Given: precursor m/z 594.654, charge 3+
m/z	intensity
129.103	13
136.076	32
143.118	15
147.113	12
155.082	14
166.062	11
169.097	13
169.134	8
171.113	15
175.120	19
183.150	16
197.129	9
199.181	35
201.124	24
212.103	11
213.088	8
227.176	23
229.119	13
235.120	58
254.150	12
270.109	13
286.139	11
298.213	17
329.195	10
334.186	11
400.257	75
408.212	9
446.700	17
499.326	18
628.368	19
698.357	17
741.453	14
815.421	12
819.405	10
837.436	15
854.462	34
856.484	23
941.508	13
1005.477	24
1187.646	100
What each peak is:
400.257	y4
199.181	a2
856.484	y8
227.176	b2
628.368	y6
499.326	y5
298.213	b3
741.453	y7
129.103	y1-H2O
147.113	y1
254.150	internal-VPG
286.139	internal-AVD
Candidate: IIAVDDEGLDLEVPGVK
Conf.: 99%
Calculated mass: 1780.9458 Da | Share of listed intensity explained: 33% | Backbone bonds with an ion: 8 of 16 | Source protein: Ribosome maturation factor RimP (rimP, A0ABY3YY23) | Residues: 116-132 | Taxon: Streptomyces rimosus | Measured neutral mass: 1780.940 Da

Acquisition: Biological source: Streptomyces rimosus subsp. rimosus. Conditions of this sample: material: cells. The sample was digested using trypsin. The spectra were recorded on Q Exactive HF. Where isotope peaks gave a fragment's charge, it was converted to its singly charged m/z.